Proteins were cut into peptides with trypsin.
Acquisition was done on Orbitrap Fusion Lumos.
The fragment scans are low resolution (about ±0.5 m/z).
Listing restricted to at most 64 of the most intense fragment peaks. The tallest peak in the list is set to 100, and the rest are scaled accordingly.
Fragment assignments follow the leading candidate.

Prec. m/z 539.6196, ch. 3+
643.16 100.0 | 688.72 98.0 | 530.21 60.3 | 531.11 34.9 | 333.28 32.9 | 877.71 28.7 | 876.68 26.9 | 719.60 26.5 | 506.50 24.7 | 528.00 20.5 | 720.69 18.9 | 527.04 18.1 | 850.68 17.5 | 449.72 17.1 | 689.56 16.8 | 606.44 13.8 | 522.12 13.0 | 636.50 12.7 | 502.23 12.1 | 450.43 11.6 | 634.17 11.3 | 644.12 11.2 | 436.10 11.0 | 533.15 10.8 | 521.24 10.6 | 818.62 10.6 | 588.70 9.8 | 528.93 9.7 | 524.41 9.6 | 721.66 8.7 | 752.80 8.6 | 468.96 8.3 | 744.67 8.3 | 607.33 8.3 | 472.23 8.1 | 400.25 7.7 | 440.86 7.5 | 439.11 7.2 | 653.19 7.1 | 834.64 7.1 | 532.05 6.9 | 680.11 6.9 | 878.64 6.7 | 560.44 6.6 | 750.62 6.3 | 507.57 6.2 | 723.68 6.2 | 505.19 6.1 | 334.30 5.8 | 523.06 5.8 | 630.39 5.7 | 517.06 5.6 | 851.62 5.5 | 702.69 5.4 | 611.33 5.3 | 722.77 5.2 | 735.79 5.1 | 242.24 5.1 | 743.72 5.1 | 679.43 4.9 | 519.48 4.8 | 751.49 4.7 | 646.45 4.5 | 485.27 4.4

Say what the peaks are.
242.24 = b2, 333.28 = y2, 449.72 = b8^2, 502.23 = y13^3, 506.50 = b9^2, 533.15 = b10-H2O^2, 588.70 = y10^2, 606.44 = y5, 634.17 = b12-H2O^2, 636.50 = b6, 643.16 = b12^2, 653.19 = y11^2, 688.72 = y12^2, 719.60 = y6, 752.80 = y13^2, 818.62 = y7

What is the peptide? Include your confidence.
  LKAEGHYVIASDWK, probability 99%

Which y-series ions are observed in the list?
y2, y5, y6, y7, y10, y11, y12 and y13.

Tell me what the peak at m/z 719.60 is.
The peak at m/z 719.60 belongs to y6, i.e. the last 6 residues (IASDWK), charge 1+.